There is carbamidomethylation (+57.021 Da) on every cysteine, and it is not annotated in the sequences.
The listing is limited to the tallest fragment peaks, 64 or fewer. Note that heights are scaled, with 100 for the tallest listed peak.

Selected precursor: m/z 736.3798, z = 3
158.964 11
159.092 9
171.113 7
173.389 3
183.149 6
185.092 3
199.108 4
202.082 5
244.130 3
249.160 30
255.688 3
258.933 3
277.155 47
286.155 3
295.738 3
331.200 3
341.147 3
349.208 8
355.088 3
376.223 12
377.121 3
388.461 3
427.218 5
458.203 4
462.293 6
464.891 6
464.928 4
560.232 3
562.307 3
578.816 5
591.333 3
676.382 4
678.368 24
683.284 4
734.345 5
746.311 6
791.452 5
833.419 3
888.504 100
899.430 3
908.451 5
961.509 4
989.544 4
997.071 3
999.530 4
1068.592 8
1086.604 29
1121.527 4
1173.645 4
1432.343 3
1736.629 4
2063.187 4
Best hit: IYVWN(deam)GVSNSPTPLSEITTK
Chance of being right: 0.95
Elemental formula: C100H155N23O33
Mass error: +0.8 ppm
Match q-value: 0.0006
Protein match: Uncharacterized protein (NVIE_021780, A0A060HLV5)
Residues: 505-524
Organism: Nitrososphaera viennensis
Measured neutral mass: 2206.118 Da
Stretches of unproven order: I1-Y2, N5-G6, S8-N9, T18-K20
Interpreted peaks:
158.964 11 n/a
159.092 9 immonium W
171.113 7 int PT-CO
173.389 3 n/a
183.149 6 n/a
185.092 3 int SP
199.108 4 int PT
202.082 5 int SN
244.130 3 int GVS
249.160 30 a2
255.688 3 n/a
258.933 3 n/a
277.155 47 b2
286.155 3 int VW
295.738 3 n/a
331.200 3 y3-H2O
341.147 3 n/a
349.208 8 y3
355.088 3 n/a
376.223 12 b3
377.121 3 n/a
388.461 3 n/a
427.218 5 int PLSE
458.203 4 int VWN(deam)G
462.293 6 y4
464.891 6 n/a
464.928 4 n/a
560.232 3 n/a
562.307 3 b4
578.816 5 n/a
591.333 3 y5
676.382 4 n/a
678.368 24 y6
683.284 4 n/a
734.345 5 b6
746.311 6 n/a
791.452 5 y7
833.419 3 b7
888.504 100 y8
899.430 3 n/a
908.451 5 n/a
961.509 4 n/a
989.544 4 y9
997.071 3 n/a
999.530 4 n/a
1068.592 8 y10-H2O
1086.604 29 y10
1121.527 4 b10
1173.645 4 y11
1432.343 3 n/a
1736.629 4 n/a
2063.187 4 n/a

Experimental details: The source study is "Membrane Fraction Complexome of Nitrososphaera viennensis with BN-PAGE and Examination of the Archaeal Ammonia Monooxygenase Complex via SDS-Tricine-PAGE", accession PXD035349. Sample species: Nitrososphaera viennensis EN76. Sample details: strain: EN76; material: membrane fraction; medium: freshwater medium with ammonium chloride and pyruvate; setting: continuous bioreactor culture; extract: n-dodecyl-beta-D-maltoside solubilised membrane proteins, gel bands. Enzymatic digestion was performed using trypsin. Recorded on Q Exactive HF. Processing: isotope clusters collapsed and converted to charge 1; other peaks left as measured.